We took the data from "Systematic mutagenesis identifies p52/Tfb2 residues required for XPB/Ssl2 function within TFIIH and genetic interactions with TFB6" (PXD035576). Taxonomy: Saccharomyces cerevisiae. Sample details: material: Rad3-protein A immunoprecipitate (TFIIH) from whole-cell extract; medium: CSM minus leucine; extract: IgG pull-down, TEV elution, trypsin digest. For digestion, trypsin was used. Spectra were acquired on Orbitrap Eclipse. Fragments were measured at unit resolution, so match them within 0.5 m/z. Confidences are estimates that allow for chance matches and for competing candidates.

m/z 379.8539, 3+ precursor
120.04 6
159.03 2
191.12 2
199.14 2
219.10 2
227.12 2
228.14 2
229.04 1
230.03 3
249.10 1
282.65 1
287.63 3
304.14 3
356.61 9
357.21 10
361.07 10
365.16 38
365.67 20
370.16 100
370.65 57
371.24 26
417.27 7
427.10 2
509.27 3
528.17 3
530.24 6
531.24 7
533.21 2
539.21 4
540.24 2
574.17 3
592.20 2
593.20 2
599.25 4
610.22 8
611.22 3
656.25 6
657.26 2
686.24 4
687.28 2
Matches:
* MPSTFRNER	90%
Mods: none | Molecular formula: C47H76N16O15S | Intensity explained: 8% | Protein: E3 ubiquitin-protein ligase TOM1 (TOM1, Q03280) | Location: 683-691 | Observed mass: 1136.540 Da
Labelled peaks: {"304.14": "y2", "574.17": "y4", "287.63": "y4++", "417.27": "b4", "361.07": "y5++ or b6++", "120.04": "F immonium"}